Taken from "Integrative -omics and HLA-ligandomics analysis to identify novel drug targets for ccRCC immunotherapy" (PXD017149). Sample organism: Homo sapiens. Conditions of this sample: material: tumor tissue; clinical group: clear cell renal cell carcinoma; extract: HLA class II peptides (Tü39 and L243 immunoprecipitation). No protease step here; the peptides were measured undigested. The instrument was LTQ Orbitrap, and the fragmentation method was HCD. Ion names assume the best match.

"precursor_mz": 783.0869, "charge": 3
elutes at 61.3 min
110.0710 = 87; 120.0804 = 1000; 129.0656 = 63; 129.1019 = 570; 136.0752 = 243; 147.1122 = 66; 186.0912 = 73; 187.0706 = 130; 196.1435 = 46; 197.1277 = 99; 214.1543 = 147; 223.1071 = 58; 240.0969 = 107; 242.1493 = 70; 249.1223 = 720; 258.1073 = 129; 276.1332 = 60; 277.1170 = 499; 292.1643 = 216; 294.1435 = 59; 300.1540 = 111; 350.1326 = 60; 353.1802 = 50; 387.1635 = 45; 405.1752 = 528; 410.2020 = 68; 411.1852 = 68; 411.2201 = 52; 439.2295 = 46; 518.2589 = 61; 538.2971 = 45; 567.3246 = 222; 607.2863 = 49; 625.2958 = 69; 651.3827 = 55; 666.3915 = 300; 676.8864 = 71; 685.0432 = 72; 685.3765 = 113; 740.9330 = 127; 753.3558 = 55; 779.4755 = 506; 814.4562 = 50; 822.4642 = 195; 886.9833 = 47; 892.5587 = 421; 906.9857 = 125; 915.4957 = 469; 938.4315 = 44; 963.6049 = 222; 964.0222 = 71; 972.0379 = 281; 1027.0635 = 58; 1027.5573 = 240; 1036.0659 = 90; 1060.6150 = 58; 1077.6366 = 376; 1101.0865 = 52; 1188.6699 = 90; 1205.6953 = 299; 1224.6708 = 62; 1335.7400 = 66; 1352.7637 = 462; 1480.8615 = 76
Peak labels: 120.0804 [imm. F], 129.1019 [y1-H2O], 136.0752 [imm. Y], 147.1122 [y1], 187.0706 [GE internal], 214.1543 [QL-CO internal], 240.0969 [EQ-H2O internal], 242.1493 [QL internal], 249.1223 [a2], 258.1073 [EQ internal], 276.1332 [FQ internal], 277.1170 [b2], 292.1643 [YK internal], 300.1540 [LGE internal], 350.1326 [GEY internal], 387.1635 [b3-H2O], 405.1752 [b3], 411.2201 [y3], 439.2295 [YKF internal], 518.2589 [b4], 567.3246 [y4], 666.3915 [y5], 676.8864 [y11(2+)], 740.9330 [y12(2+)], 779.4755 [y6], 822.4642 [y13(2+)], 886.9833 [y14(2+)], 892.5587 [y7], 906.9857 [y15-NH3(2+)], 915.4957 [y15(2+)], 972.0379 [y16(2+)], 1027.0635 [y17-H2O(2+)], 1027.5573 [y17-NH3(2+)], 1036.0659 [y17(2+)], 1060.6150 [y9-NH3], 1077.6366 [y9], 1188.6699 [y10-NH3], 1205.6953 [y10], 1335.7400 [y11-NH3], 1352.7637 [y11], 1480.8615 [y12]
Peptide matches:
1) FEQLGEYKFQNALLVRYTK (high)
Explained intensity: 85% | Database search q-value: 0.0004 | Protein: Albumin (ALB, P02768) | Organism: Homo sapiens